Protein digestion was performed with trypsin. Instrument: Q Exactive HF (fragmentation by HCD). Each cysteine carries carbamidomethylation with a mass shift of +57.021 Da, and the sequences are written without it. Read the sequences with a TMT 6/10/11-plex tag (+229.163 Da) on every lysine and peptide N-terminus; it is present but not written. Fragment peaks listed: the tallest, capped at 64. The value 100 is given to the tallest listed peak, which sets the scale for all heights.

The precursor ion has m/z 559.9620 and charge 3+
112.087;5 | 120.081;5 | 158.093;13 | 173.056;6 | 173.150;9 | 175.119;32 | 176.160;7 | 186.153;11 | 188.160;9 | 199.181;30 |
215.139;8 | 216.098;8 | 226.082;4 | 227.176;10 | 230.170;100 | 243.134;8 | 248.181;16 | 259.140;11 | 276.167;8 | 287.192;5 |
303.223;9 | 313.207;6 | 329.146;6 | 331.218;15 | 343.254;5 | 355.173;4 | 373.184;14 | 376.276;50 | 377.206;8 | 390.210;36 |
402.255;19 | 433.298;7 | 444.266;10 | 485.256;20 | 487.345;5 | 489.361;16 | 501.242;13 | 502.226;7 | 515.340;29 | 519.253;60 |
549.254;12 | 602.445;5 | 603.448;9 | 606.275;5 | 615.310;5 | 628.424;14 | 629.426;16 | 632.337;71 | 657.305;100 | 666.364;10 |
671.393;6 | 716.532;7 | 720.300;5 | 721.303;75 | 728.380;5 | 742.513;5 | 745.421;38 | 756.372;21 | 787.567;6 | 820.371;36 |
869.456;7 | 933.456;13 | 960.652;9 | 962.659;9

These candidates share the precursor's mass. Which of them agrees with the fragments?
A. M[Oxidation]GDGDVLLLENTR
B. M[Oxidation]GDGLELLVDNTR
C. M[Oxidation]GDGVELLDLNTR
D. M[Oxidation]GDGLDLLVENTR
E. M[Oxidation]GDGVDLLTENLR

M[Oxidation]GDGDVLLLENTR, candidate A. Matches (b and y ions) = 12 for A, 6 for B, 6 for C, 7 for D and 8 for E.

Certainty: 0.99
Identified fragments: {"b_5-CH4SO": 657.305, "intact tag": 230.170, "b_5": 721.303, "y_5": 632.337, "y_4": 519.253, "y_6": 745.421, "b_6": 820.371, "y_3": 390.210, "y_1": 175.119, "int(LL-CO)": 199.181, "b_6-CH4SO": 756.372, "b_3-CH4SO": 485.256, "y_3-NH3": 373.184, "b_7": 933.456, "y_1-NH3": 158.093, "y_4-H2O": 501.242, "b_3": 549.254, "y_2-NH3": 259.140, "int(LL)": 227.176, "int(NT)": 216.098, "int(LE)": 243.134, "y_2": 276.167, "b_1": 377.206, "int(LE-CO)": 215.139, "b_7-CH4SO": 869.456, "y_4-NH3": 502.226, "int(GD)": 173.056, "y_5-NH3": 615.310, "imm(R-NH3)": 112.087, "b_4": 606.275}